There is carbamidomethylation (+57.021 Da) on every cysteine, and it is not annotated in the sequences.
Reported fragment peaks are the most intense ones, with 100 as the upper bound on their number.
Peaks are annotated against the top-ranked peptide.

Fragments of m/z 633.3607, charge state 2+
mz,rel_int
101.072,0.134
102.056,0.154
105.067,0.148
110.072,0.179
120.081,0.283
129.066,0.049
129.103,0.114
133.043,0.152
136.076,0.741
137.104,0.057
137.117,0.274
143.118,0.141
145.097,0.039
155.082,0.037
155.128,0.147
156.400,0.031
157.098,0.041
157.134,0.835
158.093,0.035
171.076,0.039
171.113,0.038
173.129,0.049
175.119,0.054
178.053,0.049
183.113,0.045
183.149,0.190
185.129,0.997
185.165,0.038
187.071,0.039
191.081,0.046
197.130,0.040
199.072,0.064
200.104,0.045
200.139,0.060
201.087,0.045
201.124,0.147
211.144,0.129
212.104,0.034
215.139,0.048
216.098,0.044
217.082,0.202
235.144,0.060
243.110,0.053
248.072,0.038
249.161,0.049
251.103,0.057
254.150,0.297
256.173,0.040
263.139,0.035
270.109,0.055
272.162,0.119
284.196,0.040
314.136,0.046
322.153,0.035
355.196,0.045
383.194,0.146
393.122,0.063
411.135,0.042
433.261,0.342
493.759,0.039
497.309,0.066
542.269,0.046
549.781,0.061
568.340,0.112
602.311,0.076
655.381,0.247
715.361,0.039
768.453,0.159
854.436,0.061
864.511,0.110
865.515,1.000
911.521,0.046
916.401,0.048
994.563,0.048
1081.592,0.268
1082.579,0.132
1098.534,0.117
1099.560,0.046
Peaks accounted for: y4 = 497.309, y5 = 568.340, y6 = 655.381, y8 = 865.515, y8++ = 433.261, y9 = 994.563, b2 = 185.129, b3 = 272.162, b11 = 1081.592, b3-H2O = 254.150, b4-H2O = 383.194, a2 = 157.134, int LS-CO = 173.129, int LS-H2O = 183.113, int PL-CO = 183.149, int SE-H2O = 199.072, int AQ = 200.104, int LS = 201.124, int PL = 211.144, int SE = 217.082, int SEP = 314.136, Imm-Q = 101.072, Imm-E = 102.056
ID: ALSEPLSAAQLR(+10) [0.99]
Calculated mass: 1264.7015 Da
Precursor error: +4.2 ppm
Matched intensity: 55%
Source protein: Cholinephosphotransferase 1 (CHPT1, Q8WUD6)
Observed mass: 1264.707 Da

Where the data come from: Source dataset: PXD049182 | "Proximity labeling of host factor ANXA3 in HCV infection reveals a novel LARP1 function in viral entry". Protease: trypsin. Fragmentation: HCD; instrument: Q Exactive.